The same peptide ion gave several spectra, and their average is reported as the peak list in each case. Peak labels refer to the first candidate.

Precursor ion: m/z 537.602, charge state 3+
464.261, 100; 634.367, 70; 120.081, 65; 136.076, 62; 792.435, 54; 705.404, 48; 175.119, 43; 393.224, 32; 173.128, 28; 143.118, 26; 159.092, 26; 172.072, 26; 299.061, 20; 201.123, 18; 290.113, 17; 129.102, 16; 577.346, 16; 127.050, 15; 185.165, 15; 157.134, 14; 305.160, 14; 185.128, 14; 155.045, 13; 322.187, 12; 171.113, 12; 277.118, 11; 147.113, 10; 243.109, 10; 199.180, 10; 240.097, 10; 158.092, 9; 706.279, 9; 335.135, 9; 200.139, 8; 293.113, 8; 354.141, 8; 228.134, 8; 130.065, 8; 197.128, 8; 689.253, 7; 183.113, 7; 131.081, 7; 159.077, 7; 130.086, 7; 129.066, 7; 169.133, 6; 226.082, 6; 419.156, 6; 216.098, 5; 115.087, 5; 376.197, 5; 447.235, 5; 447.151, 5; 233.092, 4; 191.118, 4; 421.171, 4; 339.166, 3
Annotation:
175.119: y1
322.187: y2
393.224: y3
464.261: y4
577.346: y5
634.367: y6
705.404: y7
792.435: y8
172.072: b2
335.135: b3
706.279: b6
158.092: y1-NH3
305.160: y2-NH3
376.197: y3-NH3
447.235: y4-NH3
155.045: b2-NH3
447.151: b4-NH3
689.253: b6-NH3
129.066: internal AG
131.081: internal SA-CO
143.118: internal GI-CO
157.134: internal IA-CO
159.077: internal SA
171.113: internal GI
173.128: internal LS-CO
183.113: internal LS-H2O
185.128: internal IA
200.139: internal NL-CO
201.123: internal LS
216.098: internal SAG
228.134: internal NL
243.109: internal QN
293.113: internal YE
421.171: internal YEQ
120.081: immonium F
136.076: immonium Y
Candidate peptides:
  GNYEQNLSAGIAAFR [high]
Mods: none | Formula: C70H107N21O23 | Calculated monoisotopic mass: 1609.7849 Da | Share of listed intensity explained: 78% | Cleavages seen: 11 of 14 | Source protein: sn-glycerol-3-phosphate-binding periplasmic protein UgpB (ugpB, P0AG80) | Position in protein: 63-77 | Species: Escherichia coli | Stretches of unproven order: G1-N2, E4-N6

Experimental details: The biological material was derived from Escherichia coli. Fragmentation used: HCD.